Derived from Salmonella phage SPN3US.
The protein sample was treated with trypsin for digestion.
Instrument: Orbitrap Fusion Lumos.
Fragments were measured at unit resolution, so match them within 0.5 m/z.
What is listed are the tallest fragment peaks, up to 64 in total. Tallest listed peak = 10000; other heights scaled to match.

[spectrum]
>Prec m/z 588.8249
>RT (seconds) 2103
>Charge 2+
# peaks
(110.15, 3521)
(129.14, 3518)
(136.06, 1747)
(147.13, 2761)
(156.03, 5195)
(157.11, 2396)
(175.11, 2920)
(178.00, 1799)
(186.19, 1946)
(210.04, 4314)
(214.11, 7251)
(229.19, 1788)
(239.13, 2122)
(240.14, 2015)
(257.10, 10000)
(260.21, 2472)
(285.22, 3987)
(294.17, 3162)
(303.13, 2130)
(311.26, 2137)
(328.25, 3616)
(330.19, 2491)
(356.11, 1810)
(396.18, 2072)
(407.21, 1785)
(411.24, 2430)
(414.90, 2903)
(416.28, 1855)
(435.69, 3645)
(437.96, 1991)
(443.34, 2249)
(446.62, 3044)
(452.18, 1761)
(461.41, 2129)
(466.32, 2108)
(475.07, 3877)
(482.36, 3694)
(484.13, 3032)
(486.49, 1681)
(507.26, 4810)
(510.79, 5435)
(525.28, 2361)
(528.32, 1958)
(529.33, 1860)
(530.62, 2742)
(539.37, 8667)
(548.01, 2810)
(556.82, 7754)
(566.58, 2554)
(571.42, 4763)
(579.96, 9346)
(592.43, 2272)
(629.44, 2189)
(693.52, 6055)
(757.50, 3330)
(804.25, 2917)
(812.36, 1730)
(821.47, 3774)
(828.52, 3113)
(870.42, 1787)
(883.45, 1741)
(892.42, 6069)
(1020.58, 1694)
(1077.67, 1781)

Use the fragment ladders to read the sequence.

The 2+ precursor at m/z 588.8249 corresponds to a neutral mass of 1175.635 Da.

y series | from C-terminus | start H2O + H+ (19.018):
y1 147.13: +128.11 = K/Q
y2 294.17: +147.04 = tentatively F, or M(+15.99)
y3 407.21: +113.04 = L/I
y4 592.43: +185.22 = K(+57.02)
y5 693.52: +101.09 = T
y6 821.47: +127.95 = K/Q
y7 892.42: +70.95 = A
y? 1020.58: +128.16 = a gap consistent with K/Q, or A + G
y? 1077.67: +57.09 = G
What is left from the last y ion to MH+: 98.97 = V

b series (read from the N-terminus; start 1.007, a proton):
b? 214.11: +213.10 = a gap consistent with G + R, or N + V
b? 285.22: +71.11 = A
b? 356.11: +70.89 = A
b? 484.13: +128.02 = K/Q
b? 883.45: +399.32 = a gap, left open
From the last b ion up to MH+ less water: 275.18 = a gap consistent with C(+57.02) + D, or F + K/Q, or K/Q + M(+15.99)

The complement of y 1020.58 lies 57.04 from b 214.11: G

The steps fix VGGAA(K/Q)TK[+57.0215]L[gap 147.04](K/Q), where a mass stands for residues that they leave open. L stands for leucine or isoleucine, which have the same mass.

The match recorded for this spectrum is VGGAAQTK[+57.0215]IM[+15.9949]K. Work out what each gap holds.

147.04 Da is M[+15.9949], whose residues add up to 147.035.
Total: 1175.633 Da calculated, 1175.635 Da from the precursor.

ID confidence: highly likely, 90%
Matched peaks:
147.13	y1
294.17	y2
407.21	y3
592.43	y4
693.52	y5
821.47	y6
411.24	y6^2+
892.42	y7
446.62	y7^2+
482.36	y8^2+
1020.58	y9
510.79	y9^2+
1077.67	y10
539.37	y10^2+
214.11	b3
285.22	b4
356.11	b5
484.13	b6
883.45	b9
466.32	b6-H2O
129.14	a2
186.19	a3
579.96	p-H2O^2+